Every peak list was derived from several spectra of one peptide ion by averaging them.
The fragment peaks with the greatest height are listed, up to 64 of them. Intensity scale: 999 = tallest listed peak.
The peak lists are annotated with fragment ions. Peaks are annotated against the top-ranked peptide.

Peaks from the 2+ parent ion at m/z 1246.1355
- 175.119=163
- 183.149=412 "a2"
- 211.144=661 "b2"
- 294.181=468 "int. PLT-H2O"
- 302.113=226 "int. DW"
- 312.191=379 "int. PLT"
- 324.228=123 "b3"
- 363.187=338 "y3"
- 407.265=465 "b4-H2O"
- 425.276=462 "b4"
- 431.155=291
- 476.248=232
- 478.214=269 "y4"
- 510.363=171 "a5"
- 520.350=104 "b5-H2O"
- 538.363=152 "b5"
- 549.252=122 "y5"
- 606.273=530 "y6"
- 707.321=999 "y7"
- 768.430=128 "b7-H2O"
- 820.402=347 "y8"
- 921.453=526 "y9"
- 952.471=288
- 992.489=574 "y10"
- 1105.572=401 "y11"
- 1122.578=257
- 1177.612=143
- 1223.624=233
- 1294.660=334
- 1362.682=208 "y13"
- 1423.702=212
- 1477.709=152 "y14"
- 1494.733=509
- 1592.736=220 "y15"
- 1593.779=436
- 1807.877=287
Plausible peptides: {"LPLTLM[Oxidation]TLDDWALATITGADSEK": "confident, 99%"}
Formula: C110H179N25O38S | Share of listed intensity explained: 71% | From protein: tRNA-modifying protein YgfZ (ygfZ, P0ADE8) | Location: 17-39 | Taxon: Escherichia coli

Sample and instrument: Source species: Escherichia coli. Fragmentation type: HCD.